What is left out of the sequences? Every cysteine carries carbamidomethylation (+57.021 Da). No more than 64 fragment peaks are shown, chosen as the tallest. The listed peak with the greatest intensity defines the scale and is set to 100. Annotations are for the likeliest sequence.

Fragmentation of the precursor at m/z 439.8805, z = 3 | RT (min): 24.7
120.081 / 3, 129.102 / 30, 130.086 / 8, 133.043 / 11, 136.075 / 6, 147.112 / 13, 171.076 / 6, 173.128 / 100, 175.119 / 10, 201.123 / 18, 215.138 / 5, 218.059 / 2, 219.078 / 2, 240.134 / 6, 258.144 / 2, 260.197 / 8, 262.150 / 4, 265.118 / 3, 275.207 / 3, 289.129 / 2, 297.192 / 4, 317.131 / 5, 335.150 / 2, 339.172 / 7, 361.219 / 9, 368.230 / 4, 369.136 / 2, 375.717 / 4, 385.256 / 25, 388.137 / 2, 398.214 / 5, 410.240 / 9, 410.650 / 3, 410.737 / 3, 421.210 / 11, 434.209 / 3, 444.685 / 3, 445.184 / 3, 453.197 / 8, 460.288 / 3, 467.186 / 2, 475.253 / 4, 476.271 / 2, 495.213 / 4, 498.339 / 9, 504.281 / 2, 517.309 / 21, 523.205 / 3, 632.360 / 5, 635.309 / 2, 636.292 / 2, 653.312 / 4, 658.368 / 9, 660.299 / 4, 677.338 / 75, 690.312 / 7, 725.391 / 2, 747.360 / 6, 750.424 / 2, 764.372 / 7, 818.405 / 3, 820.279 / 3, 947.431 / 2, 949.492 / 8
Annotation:
- 133.043: a1
- 175.119: y1
- 289.129: b2
- 368.230: y3-NH3
- 385.256: y3
- 398.214: y6 2+
- 410.650: b6 2+
- 434.209: precursor-NH3 3+
- 467.186: b7 2+
- 495.213: a4
- 498.339: y4
- 523.205: b4
- 658.368: y5
- 820.279: b6
Call: CKN[Ammonia-loss]HHCIPLR
ID confidence: moderate
Alternative assignments: -
Precursor neutral mass: 1316.620 Da

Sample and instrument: Biological source: Homo sapiens. Recorded for this sample: material: retinal pigment epithelium, organelle-enriched fraction; clinical group: no AMD (Minnesota Grading System stage 1). Proteolysis was carried out with trypsin. The instrument was Orbitrap Fusion Lumos.